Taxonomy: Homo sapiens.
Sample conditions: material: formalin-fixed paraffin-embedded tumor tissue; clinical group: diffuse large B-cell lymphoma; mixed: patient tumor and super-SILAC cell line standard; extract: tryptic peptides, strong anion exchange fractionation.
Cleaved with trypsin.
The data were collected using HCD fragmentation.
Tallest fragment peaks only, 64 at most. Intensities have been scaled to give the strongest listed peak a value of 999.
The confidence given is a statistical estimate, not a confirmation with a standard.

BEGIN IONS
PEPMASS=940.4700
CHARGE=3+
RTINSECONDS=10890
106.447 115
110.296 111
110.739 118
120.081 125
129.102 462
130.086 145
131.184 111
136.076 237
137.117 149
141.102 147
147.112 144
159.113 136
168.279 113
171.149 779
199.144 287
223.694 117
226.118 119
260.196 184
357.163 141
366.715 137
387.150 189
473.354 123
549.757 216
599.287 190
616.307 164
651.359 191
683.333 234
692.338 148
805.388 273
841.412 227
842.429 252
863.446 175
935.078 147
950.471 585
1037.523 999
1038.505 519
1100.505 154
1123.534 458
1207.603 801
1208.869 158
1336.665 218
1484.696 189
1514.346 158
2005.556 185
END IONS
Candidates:
- VVEC[+57.0215]KPQPC[+57.0215]VVSVEGLSSSTTDAQLK selected as M+1 | 90%
PTMs: carbamidomethylation on C4 and carbamidomethylation on C9 | Molecular formula: C118H200N32O43S2 | Calculated mass: 2817.3888 Da | Explained intensity: 56% | Protein match: RNA-binding protein 33 (RBM33, Q96EV2) | Organism: Homo sapiens | Stretches of unproven order: E3-K5, P6-Q7, P8-C9, V11-S12, G15-L16, S19-Q24
Identified fragments: 129.102 = y(1)-H2O; 130.086 = y(1)-NH3; 147.112 = y(1); 171.149 = a(2); 199.144 = b(2); 226.118 = int PQ; 260.196 = y(2); 549.757 = b(9) 2+; 599.287 = b(10) 2+; 616.307 = b(5); 683.333 = b(12)-H2O 2+; 692.338 = b(12) 2+; 841.412 = b(7); 863.446 = y(8); 950.471 = y(9); 1037.523 = y(10); 1207.603 = y(12); 1336.665 = y(13)